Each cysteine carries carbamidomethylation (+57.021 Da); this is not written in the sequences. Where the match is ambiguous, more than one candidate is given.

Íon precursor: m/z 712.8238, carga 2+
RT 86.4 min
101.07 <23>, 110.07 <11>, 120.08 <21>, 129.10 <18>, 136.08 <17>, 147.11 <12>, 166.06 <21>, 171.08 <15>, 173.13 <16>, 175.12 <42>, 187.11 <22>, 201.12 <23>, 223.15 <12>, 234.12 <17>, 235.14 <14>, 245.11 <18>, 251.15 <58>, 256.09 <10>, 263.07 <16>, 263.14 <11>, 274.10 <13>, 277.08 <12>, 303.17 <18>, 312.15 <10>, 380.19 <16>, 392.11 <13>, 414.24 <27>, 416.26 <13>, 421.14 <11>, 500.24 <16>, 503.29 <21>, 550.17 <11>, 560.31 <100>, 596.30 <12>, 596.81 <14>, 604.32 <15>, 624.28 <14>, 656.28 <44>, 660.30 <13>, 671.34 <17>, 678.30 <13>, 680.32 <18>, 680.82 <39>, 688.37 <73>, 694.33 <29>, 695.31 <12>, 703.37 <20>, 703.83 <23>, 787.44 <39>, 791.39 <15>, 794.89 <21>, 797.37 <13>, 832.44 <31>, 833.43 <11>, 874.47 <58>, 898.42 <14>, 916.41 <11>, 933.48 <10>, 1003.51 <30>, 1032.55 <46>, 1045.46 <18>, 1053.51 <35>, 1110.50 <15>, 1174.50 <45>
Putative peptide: IHEESSVSSM[+15.9949]FR 0.90
Share of listed intensity explained: 25%; Bond coverage: 5 of 11; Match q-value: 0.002; Neutral mass: 1423.633 Da; Order not shown by the fragments: S5-F11
What each peak is: H immonium 110.07, F immonium 120.08, y1 175.12, a2 223.15, b2 251.15, b3 380.19, y11-CH4SO++ 624.28, y11++ 656.28, p-CH4SO++ 680.82, y8-H2O 898.42, y8 916.41, y9 1045.46, y10-CH4SO 1110.50, y10 1174.50

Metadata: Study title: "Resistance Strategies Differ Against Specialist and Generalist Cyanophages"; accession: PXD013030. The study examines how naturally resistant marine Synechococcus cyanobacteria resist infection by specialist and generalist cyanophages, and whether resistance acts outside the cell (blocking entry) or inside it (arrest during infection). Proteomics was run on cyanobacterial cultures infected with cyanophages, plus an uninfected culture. Sample details: organism: Synechococcus; treatment: cyanophage infection. Peptides were generated by digestion with trypsin. Setup: Q Exactive, HCD.